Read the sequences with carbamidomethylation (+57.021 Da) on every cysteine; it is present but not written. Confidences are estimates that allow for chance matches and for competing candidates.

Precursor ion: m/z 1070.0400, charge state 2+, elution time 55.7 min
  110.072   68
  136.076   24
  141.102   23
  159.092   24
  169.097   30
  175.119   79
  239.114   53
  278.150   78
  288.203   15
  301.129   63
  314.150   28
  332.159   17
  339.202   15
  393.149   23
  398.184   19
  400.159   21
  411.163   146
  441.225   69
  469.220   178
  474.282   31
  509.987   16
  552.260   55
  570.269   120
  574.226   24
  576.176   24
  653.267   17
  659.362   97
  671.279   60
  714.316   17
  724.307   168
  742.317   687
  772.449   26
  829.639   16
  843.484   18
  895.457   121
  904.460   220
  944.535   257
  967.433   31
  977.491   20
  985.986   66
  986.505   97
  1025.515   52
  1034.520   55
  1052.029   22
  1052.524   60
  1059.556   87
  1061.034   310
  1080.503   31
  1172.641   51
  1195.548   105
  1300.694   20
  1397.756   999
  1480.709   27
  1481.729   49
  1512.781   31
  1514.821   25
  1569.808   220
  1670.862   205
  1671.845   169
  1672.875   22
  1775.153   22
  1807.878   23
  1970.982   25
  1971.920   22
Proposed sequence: APYHTGDPQLDTAIGQWLR - confident
Mods: none; Intensity explained: 88%; Protein's organism: Homo sapiens; Measured neutral mass: 2138.065 Da
Labelled peaks: 110.072 = H immonium; 136.076 = Y immonium; 141.102 = a2; 159.092 = W immonium; 169.097 = b2; 175.119 = y1; 239.114 = int(HT); 288.203 = y2; 301.129 = int(YH); 314.150 = b3-H2O; 332.159 = b3; 339.202 = int(PQL); 398.184 = int(PYH); 411.163 = int(HTGD); 441.225 = a4; 469.220 = b4; 474.282 = y3; 552.260 = b5-H2O; 570.269 = b5; 659.362 = y5; 671.279 = int(PYHTGD); 724.307 = b7-H2O; 742.317 = b7; 772.449 = y6; 843.484 = y7; 895.457 = y16-H2O(2+); 904.460 = y16(2+); 944.535 = y8; 967.433 = b9; 977.491 = y17-NH3(2+); 985.986 = y17(2+); 1025.515 = y18-H2O(2+); 1034.520 = y18(2+); 1052.524 = a10; 1059.556 = y9; 1061.034 = prec-H2O(2+); 1080.503 = b10; 1172.641 = y10; 1195.548 = b11; 1300.694 = y11; 1397.756 = y12; 1480.709 = b14; 1512.781 = y13; 1569.808 = y14; 1670.862 = y15; 1970.982 = y17

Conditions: Sample origin: Homo sapiens. Fragmentation used: HCD.